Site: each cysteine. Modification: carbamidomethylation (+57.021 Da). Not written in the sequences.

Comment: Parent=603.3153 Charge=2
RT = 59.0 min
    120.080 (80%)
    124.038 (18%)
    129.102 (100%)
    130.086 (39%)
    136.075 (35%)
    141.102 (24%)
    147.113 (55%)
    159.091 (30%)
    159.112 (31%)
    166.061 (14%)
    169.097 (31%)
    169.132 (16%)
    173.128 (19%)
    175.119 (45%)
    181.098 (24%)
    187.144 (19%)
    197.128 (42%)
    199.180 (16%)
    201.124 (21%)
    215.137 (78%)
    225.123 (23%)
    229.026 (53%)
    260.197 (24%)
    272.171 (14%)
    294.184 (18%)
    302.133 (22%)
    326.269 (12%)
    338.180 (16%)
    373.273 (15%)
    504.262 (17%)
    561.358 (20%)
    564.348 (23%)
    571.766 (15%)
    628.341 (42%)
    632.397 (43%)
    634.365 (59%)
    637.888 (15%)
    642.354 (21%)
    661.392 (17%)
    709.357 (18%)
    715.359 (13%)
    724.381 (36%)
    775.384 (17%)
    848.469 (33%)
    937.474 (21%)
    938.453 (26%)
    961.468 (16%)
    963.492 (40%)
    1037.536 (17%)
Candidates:
  ELDSEASTILK - near certain
Modifications: none; Mass error: -2.2 ppm; Matched intensity: 32%; Bonds covered: 6 of 10; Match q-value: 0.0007; Source protein: Protein unc-13 homolog C (UNC13C, Q8NB66); Location: 1819-1829; Organism: Homo sapiens; Observed mass: 1204.616 Da; Stretches of unproven order: E1-L2, S4-E5, S7-I9
Peak assignments:
* 147.113 = y1
* 260.197 = y2
* 561.358 = y5
* 632.397 = y6
* 848.469 = y8
* 963.492 = y9
* 129.102 = y1-H2O
* 130.086 = y1-NH3
* 225.123 = b2-H2O
* 215.137 = a2

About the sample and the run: Source organism: Homo sapiens. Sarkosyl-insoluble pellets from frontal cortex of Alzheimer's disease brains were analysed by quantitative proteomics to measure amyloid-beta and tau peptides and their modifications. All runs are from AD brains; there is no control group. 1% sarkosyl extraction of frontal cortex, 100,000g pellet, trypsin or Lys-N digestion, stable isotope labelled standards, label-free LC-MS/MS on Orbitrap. Sample conditions: material: frontal cortex; clinical group: Alzheimer's disease. Enzyme used for proteolysis: trypsin. The mass spectrometer used was Orbitrap Eclipse, with HCD as the fragmentation method.